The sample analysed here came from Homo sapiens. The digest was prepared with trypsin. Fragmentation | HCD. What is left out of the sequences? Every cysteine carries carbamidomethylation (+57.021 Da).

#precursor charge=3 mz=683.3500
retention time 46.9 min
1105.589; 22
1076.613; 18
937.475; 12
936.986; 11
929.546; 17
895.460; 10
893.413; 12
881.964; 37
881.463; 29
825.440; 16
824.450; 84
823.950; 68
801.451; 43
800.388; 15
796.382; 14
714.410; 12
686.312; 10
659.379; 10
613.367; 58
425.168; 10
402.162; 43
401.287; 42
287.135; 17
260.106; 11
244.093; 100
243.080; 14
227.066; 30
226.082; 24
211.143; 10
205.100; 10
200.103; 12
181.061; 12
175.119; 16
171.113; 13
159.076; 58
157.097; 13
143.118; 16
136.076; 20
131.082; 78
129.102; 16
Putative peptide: SAQDPTMLQFKSTPDLLR, probability 90%
Mass error: -6.2 ppm
Share of listed intensity explained: 72%
Source protein: Cingulin (CGN, Q9P2M7)
Residues: 283-300
Neutral mass: 2047.028 Da
Order not shown by the fragments: S1-A2, P5-M7, L8-Q9, P14-D15
Fragment annotation: 244.093 is internal QD; 824.450 is y_14++ iso1; 131.082 is a_2; 823.950 is y_14++; 159.076 is b_2; 613.367 is y_5; 801.451 is y_7; 402.162 is b_4; 401.287 is y_3; 881.964 is y_15++ iso1; 881.463 is y_15++; 1076.613 is y_9; 287.135 is b_3; 929.546 is y_8; 175.119 is y_1; 714.410 is y_6; 200.103 is internal AQ; 937.475 is b_17++; 936.986 is y_16-NH3++; 659.379 is y_11++